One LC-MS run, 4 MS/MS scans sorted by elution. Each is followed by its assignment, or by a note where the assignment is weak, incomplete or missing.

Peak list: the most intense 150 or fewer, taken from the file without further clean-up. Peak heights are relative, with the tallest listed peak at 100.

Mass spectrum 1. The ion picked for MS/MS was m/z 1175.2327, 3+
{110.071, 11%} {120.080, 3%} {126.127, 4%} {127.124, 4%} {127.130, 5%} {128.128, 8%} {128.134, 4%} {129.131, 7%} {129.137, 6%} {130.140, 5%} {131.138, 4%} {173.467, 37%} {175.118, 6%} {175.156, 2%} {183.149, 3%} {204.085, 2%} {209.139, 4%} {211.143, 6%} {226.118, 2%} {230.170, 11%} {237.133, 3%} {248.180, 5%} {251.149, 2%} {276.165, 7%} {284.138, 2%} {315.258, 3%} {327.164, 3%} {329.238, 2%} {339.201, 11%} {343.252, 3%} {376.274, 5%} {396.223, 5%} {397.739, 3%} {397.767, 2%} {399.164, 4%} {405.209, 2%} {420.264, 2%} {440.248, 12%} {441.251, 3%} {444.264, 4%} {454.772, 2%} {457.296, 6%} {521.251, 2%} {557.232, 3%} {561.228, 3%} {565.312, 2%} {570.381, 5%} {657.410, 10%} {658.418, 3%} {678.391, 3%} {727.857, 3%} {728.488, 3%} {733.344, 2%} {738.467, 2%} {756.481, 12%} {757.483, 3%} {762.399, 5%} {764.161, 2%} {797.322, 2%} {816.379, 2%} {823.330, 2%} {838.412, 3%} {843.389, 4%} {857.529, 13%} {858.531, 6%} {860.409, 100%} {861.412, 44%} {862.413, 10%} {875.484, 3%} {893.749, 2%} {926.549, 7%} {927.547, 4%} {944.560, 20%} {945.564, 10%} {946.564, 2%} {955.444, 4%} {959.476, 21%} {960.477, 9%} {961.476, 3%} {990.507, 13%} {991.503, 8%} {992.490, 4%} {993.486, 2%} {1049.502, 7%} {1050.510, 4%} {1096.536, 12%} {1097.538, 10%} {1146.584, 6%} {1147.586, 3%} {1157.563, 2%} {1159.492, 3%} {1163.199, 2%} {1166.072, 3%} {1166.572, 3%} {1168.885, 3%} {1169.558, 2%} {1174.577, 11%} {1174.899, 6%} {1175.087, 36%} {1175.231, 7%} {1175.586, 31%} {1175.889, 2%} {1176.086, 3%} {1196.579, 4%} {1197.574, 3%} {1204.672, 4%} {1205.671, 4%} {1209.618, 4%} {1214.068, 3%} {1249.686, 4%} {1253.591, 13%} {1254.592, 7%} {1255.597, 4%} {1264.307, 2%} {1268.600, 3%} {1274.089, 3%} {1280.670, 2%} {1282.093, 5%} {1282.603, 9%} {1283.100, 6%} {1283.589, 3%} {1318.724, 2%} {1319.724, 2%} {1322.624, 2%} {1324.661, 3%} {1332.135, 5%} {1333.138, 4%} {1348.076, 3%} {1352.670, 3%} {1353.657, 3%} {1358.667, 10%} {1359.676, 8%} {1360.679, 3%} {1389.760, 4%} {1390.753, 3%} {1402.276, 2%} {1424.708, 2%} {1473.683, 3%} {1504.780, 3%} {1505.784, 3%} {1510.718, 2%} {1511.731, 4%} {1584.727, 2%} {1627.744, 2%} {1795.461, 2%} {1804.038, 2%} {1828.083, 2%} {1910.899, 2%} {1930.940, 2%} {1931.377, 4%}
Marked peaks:
m/z 110.071: H immonium
m/z 120.080: F immonium
m/z 126.127: reporter ion
m/z 127.124: reporter ion
m/z 127.130: reporter ion
m/z 128.128: reporter ion
m/z 128.134: reporter ion
m/z 129.131: reporter ion
m/z 129.137: reporter ion
m/z 130.140: reporter ion
m/z 131.138: reporter ion
m/z 175.118: y1
m/z 209.139: int(HV-CO)
m/z 226.118: int(PQ)
m/z 230.170: tag ion
m/z 237.133: int(HV)
m/z 251.149: int(LH)
m/z 276.165: y2
m/z 315.258: a1
m/z 327.164: int(PQT)
m/z 343.252: b1
m/z 405.209: y3
m/z 457.296: b2
m/z 561.228: int(PYNAD)
m/z 570.381: b3
m/z 657.410: b4
m/z 658.418: b4 13C
m/z 727.857: y12^2+
m/z 728.488: a5
m/z 738.467: b5-H2O
m/z 756.481: b5
m/z 757.483: b5 13C
m/z 843.389: y7-NH3
m/z 857.529: b6
m/z 858.531: b6 13C
m/z 860.409: y7
m/z 861.412: y7 13C
m/z 862.413: y7 13C2
m/z 926.549: b7-H2O
m/z 927.547: b7-H2O 13C
m/z 944.560: b7
m/z 945.564: b7 13C
m/z 946.564: b7 13C2
m/z 959.476: y8
m/z 960.477: y8 13C
m/z 961.476: y8 13C2
m/z 1096.536: y9
m/z 1097.538: y9 13C
m/z 1159.492: y20^2+
m/z 1168.885: p-NH3^3+
m/z 1204.672: b9
m/z 1205.671: b9 13C
m/z 1209.618: y10
m/z 1282.093: b21^2+
m/z 1282.603: b21^2+ 13C
m/z 1283.100: b21^2+ 13C2
m/z 1318.724: b10
m/z 1319.724: b10 13C
m/z 1322.624: b22-H2O^2+
m/z 1389.760: b11
m/z 1390.753: b11 13C
m/z 1504.780: b12
m/z 1505.784: b12 13C
Proposed sequence: [TMT6plex]-LNLSVTSPYNADFDGDEMNLHVPQTEETR selected as M+2
P(correct): 0.65
Other candidates: [TMT6plex]-LNLSVTSPYNADFDGDEMN[Deamidated]LHVPQTEETR selected as M+1 - 0.35
The extra dalton could be deamidation or an isotope peak.
Species: Chaetomium thermophilum

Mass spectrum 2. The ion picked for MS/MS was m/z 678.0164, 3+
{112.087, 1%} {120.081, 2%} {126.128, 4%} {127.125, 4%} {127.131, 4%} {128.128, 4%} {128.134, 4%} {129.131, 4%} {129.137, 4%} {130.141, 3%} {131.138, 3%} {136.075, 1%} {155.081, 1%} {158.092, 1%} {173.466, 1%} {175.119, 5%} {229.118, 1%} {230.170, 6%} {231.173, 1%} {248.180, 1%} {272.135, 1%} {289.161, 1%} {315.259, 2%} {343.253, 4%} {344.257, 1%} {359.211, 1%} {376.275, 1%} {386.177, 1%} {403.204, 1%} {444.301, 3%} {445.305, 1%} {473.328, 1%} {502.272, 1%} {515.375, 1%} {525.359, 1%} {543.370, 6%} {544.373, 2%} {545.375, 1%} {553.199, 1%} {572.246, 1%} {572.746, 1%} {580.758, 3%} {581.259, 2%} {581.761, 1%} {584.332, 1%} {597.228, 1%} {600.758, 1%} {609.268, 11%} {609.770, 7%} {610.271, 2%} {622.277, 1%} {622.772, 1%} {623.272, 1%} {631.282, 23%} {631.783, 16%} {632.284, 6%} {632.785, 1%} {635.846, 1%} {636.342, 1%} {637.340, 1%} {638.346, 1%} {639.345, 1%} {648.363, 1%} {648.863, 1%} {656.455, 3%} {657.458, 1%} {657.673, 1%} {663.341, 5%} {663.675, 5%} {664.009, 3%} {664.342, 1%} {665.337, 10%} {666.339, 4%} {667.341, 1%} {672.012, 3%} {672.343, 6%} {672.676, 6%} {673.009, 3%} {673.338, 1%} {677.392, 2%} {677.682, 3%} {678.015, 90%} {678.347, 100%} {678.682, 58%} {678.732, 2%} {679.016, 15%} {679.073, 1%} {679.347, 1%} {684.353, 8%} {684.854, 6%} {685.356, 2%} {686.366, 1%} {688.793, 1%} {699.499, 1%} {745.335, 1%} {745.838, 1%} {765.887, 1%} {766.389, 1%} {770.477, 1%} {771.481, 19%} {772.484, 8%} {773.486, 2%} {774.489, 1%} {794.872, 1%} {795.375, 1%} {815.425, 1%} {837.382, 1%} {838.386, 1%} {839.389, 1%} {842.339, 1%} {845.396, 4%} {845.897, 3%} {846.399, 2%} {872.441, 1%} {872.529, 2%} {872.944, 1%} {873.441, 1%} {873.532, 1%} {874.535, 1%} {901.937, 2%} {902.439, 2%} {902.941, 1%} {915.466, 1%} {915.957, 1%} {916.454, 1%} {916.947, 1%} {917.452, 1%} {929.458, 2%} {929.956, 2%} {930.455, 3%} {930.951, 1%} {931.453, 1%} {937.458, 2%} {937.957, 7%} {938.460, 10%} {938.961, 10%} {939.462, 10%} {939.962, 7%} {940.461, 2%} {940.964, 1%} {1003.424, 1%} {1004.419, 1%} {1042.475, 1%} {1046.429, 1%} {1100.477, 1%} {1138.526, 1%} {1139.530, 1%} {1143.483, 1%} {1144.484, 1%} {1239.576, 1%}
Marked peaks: nothing assigned
Proposed sequence: not identified

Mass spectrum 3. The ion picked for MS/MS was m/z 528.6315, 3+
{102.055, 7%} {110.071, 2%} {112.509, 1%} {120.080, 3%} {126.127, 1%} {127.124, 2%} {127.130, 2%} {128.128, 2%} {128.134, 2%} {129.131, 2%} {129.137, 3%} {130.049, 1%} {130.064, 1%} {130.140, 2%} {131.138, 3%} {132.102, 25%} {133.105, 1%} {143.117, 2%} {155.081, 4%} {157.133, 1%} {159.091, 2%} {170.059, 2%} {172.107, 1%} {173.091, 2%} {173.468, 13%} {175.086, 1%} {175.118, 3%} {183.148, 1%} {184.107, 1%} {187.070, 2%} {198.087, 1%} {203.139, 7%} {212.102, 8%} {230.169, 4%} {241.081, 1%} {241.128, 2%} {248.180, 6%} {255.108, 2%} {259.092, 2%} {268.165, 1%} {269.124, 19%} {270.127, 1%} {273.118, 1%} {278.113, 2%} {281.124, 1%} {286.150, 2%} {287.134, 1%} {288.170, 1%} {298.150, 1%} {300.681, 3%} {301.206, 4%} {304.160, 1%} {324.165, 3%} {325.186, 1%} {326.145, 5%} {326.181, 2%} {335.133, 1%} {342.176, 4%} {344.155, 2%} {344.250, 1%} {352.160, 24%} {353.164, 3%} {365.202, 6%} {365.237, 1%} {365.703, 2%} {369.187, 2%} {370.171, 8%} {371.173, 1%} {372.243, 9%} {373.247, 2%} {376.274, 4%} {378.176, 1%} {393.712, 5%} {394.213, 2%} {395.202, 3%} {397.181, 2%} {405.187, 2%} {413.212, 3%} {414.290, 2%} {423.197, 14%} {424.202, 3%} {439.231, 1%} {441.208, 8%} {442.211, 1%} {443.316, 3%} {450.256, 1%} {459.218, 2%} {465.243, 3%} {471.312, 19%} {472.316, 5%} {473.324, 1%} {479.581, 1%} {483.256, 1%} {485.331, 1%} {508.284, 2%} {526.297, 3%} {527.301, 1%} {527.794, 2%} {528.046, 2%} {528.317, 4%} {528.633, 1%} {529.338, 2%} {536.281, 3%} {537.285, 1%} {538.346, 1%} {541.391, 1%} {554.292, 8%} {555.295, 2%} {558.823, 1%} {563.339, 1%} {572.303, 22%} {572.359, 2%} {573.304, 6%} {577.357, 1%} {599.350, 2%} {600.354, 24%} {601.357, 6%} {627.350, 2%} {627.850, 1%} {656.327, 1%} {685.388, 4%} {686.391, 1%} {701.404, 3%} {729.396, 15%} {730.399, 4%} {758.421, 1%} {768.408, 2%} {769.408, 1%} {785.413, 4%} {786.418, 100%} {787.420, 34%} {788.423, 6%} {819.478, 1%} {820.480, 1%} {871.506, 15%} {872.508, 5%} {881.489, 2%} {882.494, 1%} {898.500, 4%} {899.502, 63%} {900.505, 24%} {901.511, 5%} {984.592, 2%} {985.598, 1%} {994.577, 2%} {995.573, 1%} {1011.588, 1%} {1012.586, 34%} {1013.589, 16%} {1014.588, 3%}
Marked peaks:
m/z 102.055: E immonium
m/z 126.127: reporter ion
m/z 127.124: reporter ion
m/z 127.130: reporter ion
m/z 128.128: reporter ion
m/z 128.134: reporter ion
m/z 129.131: reporter ion
m/z 129.137: reporter ion
m/z 130.140: reporter ion
m/z 131.138: reporter ion
m/z 132.102: y1
m/z 133.105: y1 13C
m/z 155.081: int(PG)
m/z 173.091: int(TA)
m/z 187.070: int(EG)
m/z 203.139: y2
m/z 212.102: int(PGG)
m/z 230.169: tag ion
m/z 241.081: int(EE-H2O)
m/z 259.092: int(EE)
m/z 268.165: int(LPG)
m/z 269.124: int(PGGG)
m/z 270.127: int(PGGG) 13C
m/z 273.118: int(GGGT)
m/z 287.134: int(GGTA)
m/z 301.206: b1
m/z 325.186: int(LPGG)
m/z 344.250: a2
m/z 370.171: int(PGGGT)
m/z 371.173: int(PGGGT) 13C
m/z 372.243: b2
m/z 373.247: b2 13C
m/z 441.208: int(PGGGTA)
m/z 442.211: int(PGGGTA) 13C
m/z 443.316: a3
m/z 471.312: b3
m/z 472.316: b3 13C
m/z 473.324: b3 13C2
m/z 528.633: p^3+
m/z 554.292: y7-H2O
m/z 555.295: y7-H2O 13C
m/z 572.303: y7
m/z 572.359: a4
m/z 573.304: y7 13C
m/z 600.354: b4
m/z 601.357: b4 13C
m/z 685.388: y8
m/z 686.391: y8 13C
m/z 701.404: a5
m/z 729.396: b5
m/z 730.399: b5 13C
m/z 758.421: a6
m/z 768.408: b6-H2O
m/z 769.408: b6-H2O 13C
m/z 786.418: b6
m/z 787.420: b6 13C
m/z 788.423: b6 13C2
m/z 871.506: a7
m/z 872.508: a7 13C
m/z 881.489: b7-H2O
m/z 882.494: b7-H2O 13C
m/z 899.502: b7
m/z 900.505: b7 13C
m/z 901.511: b7 13C2
m/z 984.592: a8
m/z 985.598: a8 13C
m/z 994.577: b8-H2O
m/z 995.573: b8-H2O 13C
m/z 1012.586: b8
m/z 1013.589: b8 13C
m/z 1014.588: b8 13C2
Proposed sequence: [TMT6plex]-AAVEEGILPGGGTAL
P(correct): 0.99
Molecular formula: C67[13C]4H119N16[15N]O23; Mass error: -2.7 ppm; Matched intensity: 74%; Species: Chaetomium thermophilum; Cleavage: one end was not made by the enzyme

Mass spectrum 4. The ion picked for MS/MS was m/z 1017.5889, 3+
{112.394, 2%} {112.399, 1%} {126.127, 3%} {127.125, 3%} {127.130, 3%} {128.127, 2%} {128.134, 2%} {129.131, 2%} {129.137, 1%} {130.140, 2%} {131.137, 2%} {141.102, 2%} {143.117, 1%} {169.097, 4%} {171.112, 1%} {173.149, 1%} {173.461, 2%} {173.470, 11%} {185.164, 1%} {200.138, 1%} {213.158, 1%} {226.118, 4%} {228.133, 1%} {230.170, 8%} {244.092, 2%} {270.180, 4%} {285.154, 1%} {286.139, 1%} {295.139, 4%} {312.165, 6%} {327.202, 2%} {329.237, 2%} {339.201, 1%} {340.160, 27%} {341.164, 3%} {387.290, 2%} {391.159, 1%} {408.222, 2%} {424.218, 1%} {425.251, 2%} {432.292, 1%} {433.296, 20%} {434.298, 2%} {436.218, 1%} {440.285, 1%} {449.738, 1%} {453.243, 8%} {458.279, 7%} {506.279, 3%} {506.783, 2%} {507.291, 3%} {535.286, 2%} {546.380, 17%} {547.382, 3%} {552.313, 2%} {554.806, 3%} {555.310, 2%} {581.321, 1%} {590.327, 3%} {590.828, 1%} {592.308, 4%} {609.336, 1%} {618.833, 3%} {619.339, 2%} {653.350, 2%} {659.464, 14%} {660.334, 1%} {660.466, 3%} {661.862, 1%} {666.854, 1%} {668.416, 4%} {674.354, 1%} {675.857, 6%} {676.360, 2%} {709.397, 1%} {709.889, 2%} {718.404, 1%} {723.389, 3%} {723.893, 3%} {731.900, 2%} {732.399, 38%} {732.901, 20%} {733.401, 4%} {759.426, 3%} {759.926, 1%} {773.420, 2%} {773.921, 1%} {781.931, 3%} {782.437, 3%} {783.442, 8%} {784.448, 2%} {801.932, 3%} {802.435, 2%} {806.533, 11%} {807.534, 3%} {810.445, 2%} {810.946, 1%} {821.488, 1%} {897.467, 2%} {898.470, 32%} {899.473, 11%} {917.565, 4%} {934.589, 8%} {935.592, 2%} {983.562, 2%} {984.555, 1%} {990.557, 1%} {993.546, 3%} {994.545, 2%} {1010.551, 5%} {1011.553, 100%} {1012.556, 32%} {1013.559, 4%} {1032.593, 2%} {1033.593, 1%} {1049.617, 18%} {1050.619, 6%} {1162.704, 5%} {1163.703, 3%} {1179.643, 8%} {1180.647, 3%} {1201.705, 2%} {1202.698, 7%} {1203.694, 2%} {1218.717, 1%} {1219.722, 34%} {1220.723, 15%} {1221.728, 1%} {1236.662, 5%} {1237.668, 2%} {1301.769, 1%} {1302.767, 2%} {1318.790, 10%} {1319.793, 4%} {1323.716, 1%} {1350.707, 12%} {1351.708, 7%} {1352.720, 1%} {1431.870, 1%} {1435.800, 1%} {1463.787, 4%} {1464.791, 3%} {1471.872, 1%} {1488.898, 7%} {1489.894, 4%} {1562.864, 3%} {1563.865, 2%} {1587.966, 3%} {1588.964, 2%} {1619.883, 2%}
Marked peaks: nothing assigned
Proposed sequence: unknown

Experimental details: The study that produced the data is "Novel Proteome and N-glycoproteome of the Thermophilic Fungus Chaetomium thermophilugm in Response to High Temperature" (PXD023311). The origin of the sample is Thermochaetoides thermophila. Recorded for this sample: strain: CGMCC 3.17990; material: mycelium; medium: CCM medium; time: 3 days growth; temperature: 30, 50 and 55 °C mixed in one TMT set; fraction: 9. The digestion used trypsin. Acquisition details: instrument Q Exactive Plus, fragmentation HCD.